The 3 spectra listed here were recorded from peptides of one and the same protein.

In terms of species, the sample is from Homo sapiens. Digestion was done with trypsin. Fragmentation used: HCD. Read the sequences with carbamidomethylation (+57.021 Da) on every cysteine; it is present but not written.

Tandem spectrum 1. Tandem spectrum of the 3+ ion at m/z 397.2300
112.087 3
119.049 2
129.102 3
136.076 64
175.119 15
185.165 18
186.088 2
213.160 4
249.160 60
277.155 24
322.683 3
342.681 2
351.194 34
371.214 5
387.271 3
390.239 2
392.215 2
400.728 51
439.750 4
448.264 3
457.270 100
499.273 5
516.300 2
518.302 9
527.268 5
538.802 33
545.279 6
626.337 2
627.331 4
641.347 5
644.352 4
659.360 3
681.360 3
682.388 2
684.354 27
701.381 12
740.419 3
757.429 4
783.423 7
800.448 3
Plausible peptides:
- LYLVGGAQGRR 99%
Peak identities:
112.087 3 immonium R-NH3
119.049 2 unassigned
129.102 3 unassigned
136.076 64 immonium Y
175.119 15 y1
185.165 18 int LV-CO
186.088 2 int QG
213.160 4 int LV
249.160 60 a2
277.155 24 b2
322.683 3 y6++
342.681 2 y7-NH3++
351.194 34 y7++
371.214 5 y3-NH3
387.271 3 unassigned
390.239 2 b3
392.215 2 y8-NH3++
400.728 51 y8++
439.750 4 unassigned
448.264 3 unassigned
457.270 100 y9++
499.273 5 y4-NH3
516.300 2 y4
518.302 9 unassigned
527.268 5 unassigned
538.802 33 y10++
545.279 6 unassigned
626.337 2 unassigned
627.331 4 y6-NH3
641.347 5 unassigned
644.352 4 unassigned
659.360 3 unassigned
681.360 3 unassigned
682.388 2 unassigned
684.354 27 y7-NH3
701.381 12 y7
740.419 3 unassigned
757.429 4 unassigned
783.423 7 y8-NH3
800.448 3 y8

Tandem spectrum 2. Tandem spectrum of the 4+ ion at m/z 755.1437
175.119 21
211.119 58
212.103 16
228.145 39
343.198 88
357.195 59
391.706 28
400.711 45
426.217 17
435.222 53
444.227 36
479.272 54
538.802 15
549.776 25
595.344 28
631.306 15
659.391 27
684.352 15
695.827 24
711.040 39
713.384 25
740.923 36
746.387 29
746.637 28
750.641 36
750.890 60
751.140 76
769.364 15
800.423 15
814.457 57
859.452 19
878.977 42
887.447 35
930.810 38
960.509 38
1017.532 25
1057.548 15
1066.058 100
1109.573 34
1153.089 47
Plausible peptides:
- ARPPGPHSSPNYEFYKLYLVGGAQGRR 99%
Peak identities:
175.119 21 y1
211.119 58 b2-NH3
212.103 16 int PN
228.145 39 b2
343.198 88 unassigned
357.195 59 b7++
391.706 28 b8-H2O++
400.711 45 b8++
426.217 17 unassigned
435.222 53 b9-H2O++
444.227 36 b9++
479.272 54 b5
538.802 15 y10++
549.776 25 b11++
595.344 28 y11++
631.306 15 b12++
659.391 27 y12++
684.352 15 y7-NH3
695.827 24 b13++
711.040 39 y18+++
713.384 25 b7
740.923 36 y13++
746.387 29 unassigned
746.637 28 unassigned
750.641 36 precursor-H2O++++
750.890 60 precursor-NH3++++
751.140 76 precursor-NH3++++ 13C
769.364 15 b14++
800.423 15 b8
814.457 57 y14++
859.452 19 a9
878.977 42 y15++
887.447 35 b9
930.810 38 y25+++
960.509 38 y16++
1017.532 25 y17++
1057.548 15 y18-NH3++
1066.058 100 y18++
1109.573 34 unassigned
1153.089 47 y20++

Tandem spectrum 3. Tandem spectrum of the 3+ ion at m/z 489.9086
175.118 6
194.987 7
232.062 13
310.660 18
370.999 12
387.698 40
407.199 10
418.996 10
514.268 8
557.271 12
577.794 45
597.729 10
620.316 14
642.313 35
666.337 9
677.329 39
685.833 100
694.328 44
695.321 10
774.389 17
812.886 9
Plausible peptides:
- PSESRHPGPGSFGR 99%
Peak identities:
175.118 6 y1
194.987 7 unassigned
232.062 13 unassigned
310.660 18 y6++
370.999 12 unassigned
387.698 40 y8++
407.199 10 unassigned
418.996 10 unassigned
514.268 8 unassigned
557.271 12 b5
577.794 45 y11++
597.729 10 unassigned
620.316 14 y6
642.313 35 y12++
666.337 9 unassigned
677.329 39 y7
685.833 100 y13++
694.328 44 b6
695.321 10 unassigned
774.389 17 y8
812.886 9 unassigned

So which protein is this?
Ephrin-B3 (EFNB3, Q15768).

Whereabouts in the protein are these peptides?
ARPPGPHSSPNYEFYKLYLVGGAQGRR (65-91), LYLVGGAQGRR (81-91), PSESRHPGPGSFGR (258-271).

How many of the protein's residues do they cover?
Coverage: 41 of 340 residues, 12%.